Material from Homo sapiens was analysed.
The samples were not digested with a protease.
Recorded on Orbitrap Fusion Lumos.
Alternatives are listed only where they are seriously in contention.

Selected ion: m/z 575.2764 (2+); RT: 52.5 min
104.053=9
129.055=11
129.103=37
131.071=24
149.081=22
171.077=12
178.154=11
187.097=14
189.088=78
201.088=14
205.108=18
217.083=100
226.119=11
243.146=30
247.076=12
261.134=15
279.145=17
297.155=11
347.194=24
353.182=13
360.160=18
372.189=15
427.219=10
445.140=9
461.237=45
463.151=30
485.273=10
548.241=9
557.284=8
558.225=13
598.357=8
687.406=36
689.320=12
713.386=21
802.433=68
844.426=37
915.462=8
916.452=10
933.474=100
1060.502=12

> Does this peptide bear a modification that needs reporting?
Modifications to report: none.

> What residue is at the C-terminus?
A (alanine).

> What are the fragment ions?
- 347.19: y3
- 461.24: y4
- 687.41: y6
- 802.43: y7
- 933.47: y8
- 217.08: b2
- 463.15: b4
- 689.32: b6
- 1060.50: b9
- 201.09: y2-H2O
- 915.46: y8-H2O
- 916.45: y8-NH3
- 445.14: b4-H2O
- 558.23: b5-H2O
- 189.09: a2
- 243.15: int(NK)
- 247.08: int(MD)
- 360.16: int(MDL)
- 372.19: int(NKE)
- 485.27: int(INKE)
- 104.05: imm(M)

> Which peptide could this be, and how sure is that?
SEMDLINKEA - 99%

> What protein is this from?
Chromodomain-helicase-DNA-binding protein 6 (CHD6, Q8TD26), residues 1437 to 1446.

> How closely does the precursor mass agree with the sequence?
Calculation gives m/z 575.2764, hence an error of -0.1 ppm.